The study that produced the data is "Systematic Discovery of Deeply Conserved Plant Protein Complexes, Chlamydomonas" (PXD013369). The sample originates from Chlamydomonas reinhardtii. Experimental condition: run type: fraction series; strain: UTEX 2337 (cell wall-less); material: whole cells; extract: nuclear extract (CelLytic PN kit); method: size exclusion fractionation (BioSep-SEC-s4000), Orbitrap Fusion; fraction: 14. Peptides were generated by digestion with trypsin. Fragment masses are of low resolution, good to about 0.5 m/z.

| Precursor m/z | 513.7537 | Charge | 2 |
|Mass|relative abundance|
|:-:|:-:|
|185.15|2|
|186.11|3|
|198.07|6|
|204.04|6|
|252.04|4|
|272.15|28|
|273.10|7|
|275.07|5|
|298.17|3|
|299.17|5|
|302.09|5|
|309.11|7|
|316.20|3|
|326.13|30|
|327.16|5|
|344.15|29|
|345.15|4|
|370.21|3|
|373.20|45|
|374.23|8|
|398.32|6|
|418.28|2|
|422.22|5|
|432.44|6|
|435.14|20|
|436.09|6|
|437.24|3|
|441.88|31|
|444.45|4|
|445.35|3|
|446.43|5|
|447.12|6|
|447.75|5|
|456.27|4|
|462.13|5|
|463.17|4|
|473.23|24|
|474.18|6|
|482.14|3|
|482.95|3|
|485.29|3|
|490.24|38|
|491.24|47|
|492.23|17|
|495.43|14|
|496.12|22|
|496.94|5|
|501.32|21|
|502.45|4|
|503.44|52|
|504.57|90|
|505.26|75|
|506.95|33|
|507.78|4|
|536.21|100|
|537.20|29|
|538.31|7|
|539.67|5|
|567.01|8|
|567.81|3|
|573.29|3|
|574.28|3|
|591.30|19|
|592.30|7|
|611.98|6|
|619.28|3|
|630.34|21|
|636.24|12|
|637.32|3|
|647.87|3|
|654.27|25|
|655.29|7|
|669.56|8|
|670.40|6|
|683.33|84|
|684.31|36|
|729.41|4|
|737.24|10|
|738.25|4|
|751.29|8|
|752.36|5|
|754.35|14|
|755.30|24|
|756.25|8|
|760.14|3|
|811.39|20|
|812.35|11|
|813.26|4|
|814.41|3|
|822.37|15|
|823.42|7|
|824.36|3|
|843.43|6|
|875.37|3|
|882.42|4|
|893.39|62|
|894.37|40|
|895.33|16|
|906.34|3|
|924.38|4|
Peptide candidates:
#1 GSAGAFYTPR	0.99
Calculated mass: 1025.4930 Da | Precursor mass error: -0.2 ppm | Cleavages seen: 7 of 9 | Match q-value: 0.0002 | Measured neutral mass: 1025.493 Da | Order taken from the database: G1-S2, P9-R10
Identified fragments:
b3-H2O 198.07
y2 272.15
b5-H2O 326.13
b5 344.15
y3 373.20
y3 M+1 374.23
y8²⁺ 441.88
b6-H2O 473.23
b6-H2O M+1 474.18
b6 491.24
b6 M+1 492.23
precursor-H2O²⁺ 504.57
y4 536.21
y4 M+1 537.20
b7-H2O 636.24
b7-H2O M+1 637.32
b7 654.27
b7 M+1 655.29
y5 683.33
y5 M+1 684.31
b8-H2O 737.24
b8-H2O M+1 738.25
y6 754.35
b8 755.30
b8 M+1 756.25
y7 811.39
y7 M+1 812.35
y8 882.42